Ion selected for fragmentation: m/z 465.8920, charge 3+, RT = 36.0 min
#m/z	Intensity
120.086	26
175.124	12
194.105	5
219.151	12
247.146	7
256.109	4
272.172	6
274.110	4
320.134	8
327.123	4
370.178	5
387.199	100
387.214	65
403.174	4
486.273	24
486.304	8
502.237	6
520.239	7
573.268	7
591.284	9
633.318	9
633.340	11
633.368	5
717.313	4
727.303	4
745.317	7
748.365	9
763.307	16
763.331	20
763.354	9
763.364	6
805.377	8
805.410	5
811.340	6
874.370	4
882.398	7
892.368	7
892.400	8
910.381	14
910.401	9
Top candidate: VFGDTAGDFVPDR
Confidence: very strong
Modified residues: none; Monoisotopic mass: 1394.6466 Da; Matched intensity: 56%; Backbone bonds with an ion: 8 of 12; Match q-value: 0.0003; Neutral mass: 1394.654 Da
Annotation:
175.124	y1
387.199	y3
194.105	y3++
486.273	y4
633.340	y5
748.365	y6
805.377	y7
247.146	b2
520.239	b5
591.284	b6
763.331	b8
910.401	b9
370.178	y3-NH3
502.237	b5-H2O
573.268	b6-H2O
745.317	b8-H2O
892.368	b9-H2O
219.151	a2
882.398	a9
274.110	internal-GDT

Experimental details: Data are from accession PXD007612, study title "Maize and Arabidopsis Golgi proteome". The study's record names Arabidopsis thaliana and Zea mays. The proteins were cleaved with trypsin. MS/MS acquired on TripleTOF 5600.